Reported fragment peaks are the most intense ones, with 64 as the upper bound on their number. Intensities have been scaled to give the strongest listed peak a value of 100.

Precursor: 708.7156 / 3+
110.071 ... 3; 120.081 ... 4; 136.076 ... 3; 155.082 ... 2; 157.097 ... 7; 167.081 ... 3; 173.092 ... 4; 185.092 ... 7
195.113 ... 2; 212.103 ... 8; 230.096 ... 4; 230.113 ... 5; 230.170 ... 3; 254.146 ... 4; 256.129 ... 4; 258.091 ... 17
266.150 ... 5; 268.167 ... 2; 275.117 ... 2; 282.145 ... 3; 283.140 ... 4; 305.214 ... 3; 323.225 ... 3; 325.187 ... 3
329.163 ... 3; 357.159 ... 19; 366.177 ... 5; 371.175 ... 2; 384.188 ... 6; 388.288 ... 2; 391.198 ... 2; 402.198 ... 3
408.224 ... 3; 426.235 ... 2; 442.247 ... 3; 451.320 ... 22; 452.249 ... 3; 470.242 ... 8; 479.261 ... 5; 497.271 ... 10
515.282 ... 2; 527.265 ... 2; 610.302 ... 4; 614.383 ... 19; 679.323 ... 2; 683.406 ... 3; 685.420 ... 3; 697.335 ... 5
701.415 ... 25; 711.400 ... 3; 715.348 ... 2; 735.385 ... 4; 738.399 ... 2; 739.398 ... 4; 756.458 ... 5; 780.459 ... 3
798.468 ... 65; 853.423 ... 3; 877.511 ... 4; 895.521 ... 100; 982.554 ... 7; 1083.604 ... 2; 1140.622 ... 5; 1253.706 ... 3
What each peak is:
- y1, 451.320
- y2, 614.383
- y3, 701.415
- y4, 798.468
- y5, 895.521
- y6, 982.554
- y7, 1083.604
- y8, 1140.622
- y9, 1253.706
- b3, 230.113
- b5, 402.198
- b6, 515.282
- y3-H2O, 683.406
- y4-H2O, 780.459
- y5-H2O, 877.511
- b3-H2O, 212.103
- b4-H2O, 283.140
- b5-H2O, 384.188
- b6-H2O, 497.271
- b9-H2O, 853.423
- AT-H2O internal, 155.082
- SP-CO internal, 157.097
- SP-H2O internal, 167.081
- AT internal, 173.092
- SP internal, 185.092
- PP internal, 195.113
- PC(cam)-CO internal, 230.096
- PC(cam) internal, 258.091
- SPP internal, 282.145
- PC(cam)V internal, 357.159
- LPC(cam) internal, 371.175
- LPC(cam)V internal, 470.242
- PC(cam)VLG internal, 527.265
- imm. Y, 136.076
- intact tag, 305.214
Rank 1: GATATLPC(cam)VLGTSPPSYK(tmtpro)
Confidence in the match: 99%
Could also be: none
Modified residues: carbamidomethylation on C8 and a TMTpro tag on K18
Monoisotopic mass: 2123.1257 Da
Precursor mass error: -0.4 ppm
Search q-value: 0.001
Organism: Rattus norvegicus
Observed mass: 2123.125 Da
Order taken from the database: G1-T3, A4-T5, P7-V9

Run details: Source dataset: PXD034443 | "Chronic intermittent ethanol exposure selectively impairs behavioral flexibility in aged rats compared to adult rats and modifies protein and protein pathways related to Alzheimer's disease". Sample origin: Rattus norvegicus. The peptides result from digestion with trypsin. Instrument used: Q Exactive HF.